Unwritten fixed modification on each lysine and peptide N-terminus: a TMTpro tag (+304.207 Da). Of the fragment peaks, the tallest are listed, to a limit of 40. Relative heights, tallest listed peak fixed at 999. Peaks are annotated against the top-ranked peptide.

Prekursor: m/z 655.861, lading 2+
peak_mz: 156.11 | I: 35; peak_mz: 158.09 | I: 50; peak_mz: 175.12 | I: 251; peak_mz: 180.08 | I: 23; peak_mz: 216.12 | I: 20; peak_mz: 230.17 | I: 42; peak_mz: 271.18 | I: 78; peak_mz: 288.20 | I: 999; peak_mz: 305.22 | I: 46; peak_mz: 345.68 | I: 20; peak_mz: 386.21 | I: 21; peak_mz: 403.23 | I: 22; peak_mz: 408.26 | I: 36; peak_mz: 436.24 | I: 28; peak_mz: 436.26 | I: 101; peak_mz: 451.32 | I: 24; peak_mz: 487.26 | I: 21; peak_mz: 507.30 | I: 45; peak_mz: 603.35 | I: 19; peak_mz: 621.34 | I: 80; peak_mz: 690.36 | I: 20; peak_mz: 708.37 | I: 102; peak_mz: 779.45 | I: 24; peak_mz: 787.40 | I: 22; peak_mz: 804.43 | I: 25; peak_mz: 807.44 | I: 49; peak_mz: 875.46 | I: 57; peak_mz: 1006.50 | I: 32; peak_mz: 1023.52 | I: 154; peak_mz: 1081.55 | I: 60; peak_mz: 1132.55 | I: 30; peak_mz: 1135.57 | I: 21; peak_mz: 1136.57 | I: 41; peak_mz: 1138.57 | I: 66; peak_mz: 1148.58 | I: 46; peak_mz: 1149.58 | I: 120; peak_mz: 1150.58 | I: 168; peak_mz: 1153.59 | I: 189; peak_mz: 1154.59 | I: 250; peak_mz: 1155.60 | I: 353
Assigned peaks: y1-NH3 at 158.09, y1 at 175.12, y2-NH3 at 271.18, y2 at 288.20, cleaved tag at 305.22, y3-NH3 at 386.21, y3 at 403.23, a1 at 408.26, b1 at 436.26, y4-NH3 at 487.26, b2 at 507.30, y5 at 603.35, b3 at 621.34, b4-H2O at 690.36, b4 at 708.37, a5 at 779.45, y7-NH3 at 787.40, y7 at 804.43, b5 at 807.44, y8 at 875.46, b7 at 1023.52
Peptide: MANSVTDLR
ID confidence: 0.99
Other candidates: none
Mods: only the fixed ones | Formula: C48[13C]7H96N14[15N]2O18S | Monoisotopic mass: 1309.6985 Da | Share of listed intensity explained: 59% | Bonds covered: 8 of 8 | From protein: N-alpha-acetyltransferase 35, NatC auxiliary subunit (Naa35, Q6PHQ8) | Species: Mus musculus

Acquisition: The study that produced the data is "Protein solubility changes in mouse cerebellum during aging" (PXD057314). Organism of origin: Mus musculus. The study examines how protein solubility in mouse cerebellum changes with age, profiling soluble and insoluble (insolubilome) tissue fractions. Samples were pooled in one 18-plex TMT set, and each run is one basic pH reverse phase fraction of that pooled mix. The digest was prepared with trypsin. The instrument in this experiment was Orbitrap Exploris 480; ions were fragmented by HCD.